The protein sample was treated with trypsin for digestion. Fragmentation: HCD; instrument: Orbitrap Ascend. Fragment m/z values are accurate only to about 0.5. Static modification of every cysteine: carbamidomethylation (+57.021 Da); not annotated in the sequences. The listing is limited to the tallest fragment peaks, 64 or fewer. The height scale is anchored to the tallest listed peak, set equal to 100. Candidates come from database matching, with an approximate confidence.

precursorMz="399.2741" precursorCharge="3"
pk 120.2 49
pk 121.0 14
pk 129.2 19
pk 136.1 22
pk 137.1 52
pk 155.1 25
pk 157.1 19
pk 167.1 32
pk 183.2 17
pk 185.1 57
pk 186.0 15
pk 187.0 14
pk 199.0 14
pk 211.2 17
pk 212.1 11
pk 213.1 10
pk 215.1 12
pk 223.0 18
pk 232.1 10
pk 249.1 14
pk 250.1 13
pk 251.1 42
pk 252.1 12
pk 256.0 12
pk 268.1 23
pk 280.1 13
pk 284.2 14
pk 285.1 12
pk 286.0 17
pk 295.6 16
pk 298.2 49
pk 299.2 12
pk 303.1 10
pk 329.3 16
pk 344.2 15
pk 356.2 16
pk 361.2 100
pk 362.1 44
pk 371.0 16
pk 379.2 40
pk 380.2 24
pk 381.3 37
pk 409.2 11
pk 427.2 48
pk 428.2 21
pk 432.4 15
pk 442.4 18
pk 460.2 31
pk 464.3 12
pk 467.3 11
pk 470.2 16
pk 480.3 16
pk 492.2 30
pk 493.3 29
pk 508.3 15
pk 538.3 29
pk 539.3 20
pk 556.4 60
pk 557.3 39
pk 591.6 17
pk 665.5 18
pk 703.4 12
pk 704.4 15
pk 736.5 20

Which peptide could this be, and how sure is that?
#1 K(+8)LPLAGQVLLK(+8) 99%

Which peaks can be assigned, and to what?
y1-H2O+ (137.1) | y1+ (155.1) | b2-H2O+ (232.1) | y2+ (268.1) | y3+ (381.3) | b4+ (460.2) | y4+ (480.3) | y6+ (665.5) | y7+ (736.5)

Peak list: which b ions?
b4.